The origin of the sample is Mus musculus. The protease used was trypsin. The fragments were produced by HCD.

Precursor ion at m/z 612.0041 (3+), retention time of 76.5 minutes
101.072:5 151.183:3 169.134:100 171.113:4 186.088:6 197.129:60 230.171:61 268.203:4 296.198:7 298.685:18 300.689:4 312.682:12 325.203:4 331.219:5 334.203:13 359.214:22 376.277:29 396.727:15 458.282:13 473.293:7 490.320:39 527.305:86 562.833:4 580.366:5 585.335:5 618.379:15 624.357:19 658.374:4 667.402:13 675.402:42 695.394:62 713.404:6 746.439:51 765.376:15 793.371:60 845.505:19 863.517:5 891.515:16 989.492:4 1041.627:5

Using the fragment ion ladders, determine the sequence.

The precursor, m/z 612.0041 with charge state 3+, has neutral mass 1832.990 Da.

y ladder, read from the C-terminal end, beginning with water plus a proton (19.018):
y1 376.277: +357.259 = K(+229.16)
y2 490.320: +114.043 = N
y3 618.379: +128.059 = Q
y4 675.402: +57.023 = G
y5 746.439: +71.037 = A
y6 845.505: +99.066 = V
y8 1041.627: +196.122 = a gap that may be P + V (this step gives no order)
Mass difference, last y ion to MH+: 792.37 = a stretch of undetermined residues

b ladder, starting at 1.007 for a proton, read from the N-terminus:
b1 359.214: +358.207 = E with the terminal +229.16
b2 458.282: +99.068 = V
b? 793.371: +335.089 = a stretch of undetermined residues
b? 989.492: +196.121 = a gap that may be P + V (this step gives no order)

The steps fix (tmt)-EV(335.089 Da)(196.121 Da)VAGQNK(tmt), where a mass stands for residues that they leave open.

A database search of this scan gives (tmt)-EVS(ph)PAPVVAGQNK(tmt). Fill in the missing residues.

S(ph)PA weighs 335.088, for the gap of 335.089.
PV weighs 196.121, for the gap of 196.121.
Its calculated mass is 1832.980 Da, and the precursor gives 1832.990.

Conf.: 0.99
Fragment annotation: imm(Q) at 101.072, PV-CO internal at 169.134, VA internal at 171.113, GQ internal at 186.088, PV internal at 197.129, cleaved tag at 230.171, PVV internal at 296.198, a1+ at 331.219, b1+ at 359.214, y1+ at 376.277, b2+ at 458.282, y2-NH3+ at 473.293, y2+ at 490.320, b3-H3PO4+ at 527.305, y3+ at 618.379, b4-H3PO4+ at 624.357, y4-NH3+ at 658.374, y4+ at 675.402, b5-H3PO4+ at 695.394, y5+ at 746.439, a5+ at 765.376, b5+ at 793.371, y6+ at 845.505, b7-H3PO4+ at 891.515, b7+ at 989.492, y8+ at 1041.627